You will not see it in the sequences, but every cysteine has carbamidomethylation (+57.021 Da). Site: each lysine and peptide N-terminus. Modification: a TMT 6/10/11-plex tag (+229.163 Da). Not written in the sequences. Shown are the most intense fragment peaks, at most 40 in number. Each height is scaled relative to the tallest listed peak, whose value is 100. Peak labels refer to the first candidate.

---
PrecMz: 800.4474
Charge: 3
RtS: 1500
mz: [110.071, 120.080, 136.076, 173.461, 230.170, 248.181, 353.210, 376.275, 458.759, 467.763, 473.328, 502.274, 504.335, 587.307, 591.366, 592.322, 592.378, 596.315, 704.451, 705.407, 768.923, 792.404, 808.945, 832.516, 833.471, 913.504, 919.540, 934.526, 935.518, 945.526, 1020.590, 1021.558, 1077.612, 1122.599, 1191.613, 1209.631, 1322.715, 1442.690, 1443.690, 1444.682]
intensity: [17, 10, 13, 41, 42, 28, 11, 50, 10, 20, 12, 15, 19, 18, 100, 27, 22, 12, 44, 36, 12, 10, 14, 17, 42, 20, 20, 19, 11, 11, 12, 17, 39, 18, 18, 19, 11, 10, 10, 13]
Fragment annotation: 376.275: y1 | 504.335: y2 | 591.366: y3 | 704.451: y4 | 832.516: y5 | 919.540: y6 | 1020.590: y7 | 1077.612: y8 | 705.407: b4 | 833.471: b5 | 934.526: b6 | 1021.558: b7 | 1122.599: b8 | 1209.631: b9 | 1322.715: b10 | 1191.613: b9-H2O | 120.080: imm F | 230.170: intact tag
ID: SFQIQTSTSLGTSQISQK 99%
Modifications: only the fixed ones | Mass error: +3.9 ppm | Matched intensity: 60% | Backbone bonds with an ion: 14 of 17 | Protein match: Intermembrane lipid transfer protein VPS13A (VPS13A, Q96RL7) | Position in protein: 807-824 | Organism: Homo sapiens | Neutral mass: 2398.320 Da | Order not shown by the fragments: S1-I4

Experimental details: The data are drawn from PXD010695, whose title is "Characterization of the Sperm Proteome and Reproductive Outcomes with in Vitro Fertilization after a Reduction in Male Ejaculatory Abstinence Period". Species sampled: Homo sapiens. Sperm proteins digested with trypsin; label-free LC-MS/MS proteomics and analysis of lysine modifications (trimethyl, butyryl, propionyl, malonyl). Recorded for this sample: material: sperm from semen; clinical group: normal. Protease used: trypsin. MS instrument: Orbitrap Fusion | fragmentation: HCD.